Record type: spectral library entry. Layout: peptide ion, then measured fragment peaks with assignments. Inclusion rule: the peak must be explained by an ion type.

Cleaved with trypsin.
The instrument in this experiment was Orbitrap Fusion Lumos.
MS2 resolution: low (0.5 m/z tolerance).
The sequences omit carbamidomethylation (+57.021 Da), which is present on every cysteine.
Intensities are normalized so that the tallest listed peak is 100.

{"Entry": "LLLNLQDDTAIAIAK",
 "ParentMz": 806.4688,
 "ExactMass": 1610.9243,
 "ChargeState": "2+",
 "mz": [199.3, 218.3, 227.3, 331.3, 340.4, 402.4, 426.3, 437.3, 454.4, 514.3, 515.4, 539.5, 567.5, 586.4, 687.5, 797.7, 802.5, 917.6, 925.5, 1009.6, 1026.6, 1028.6, 1045.6, 1097.7, 1158.7, 1255.7, 1272.7, 1368.8, 1385.8],
 "rel": [27.8, 12.2, 45.7, 9.9, 8.8, 30.0, 7.4, 9.4, 21.7, 7.5, 15.8, 9.1, 13.4, 10.5, 20.9, 8.2, 22.0, 76.8, 12.1, 7.4, 12.0, 35.9, 100.0, 8.9, 64.5, 16.4, 72.3, 10.3, 35.5],
 "ion": ["a2", "y2", "b2", "y3", "b3", "y4", "a4", "b4-NH3", "b4", "y10-H2O++", "y5", "a5", "b5", "y6", "y7", "precursor-H2O++", "y8", "y9", "b8", "b9-NH3", "b9", "y10-NH3", "y10", "b10", "y11", "y12-NH3", "y12", "y13-NH3", "y13"]}
Conf.: 99%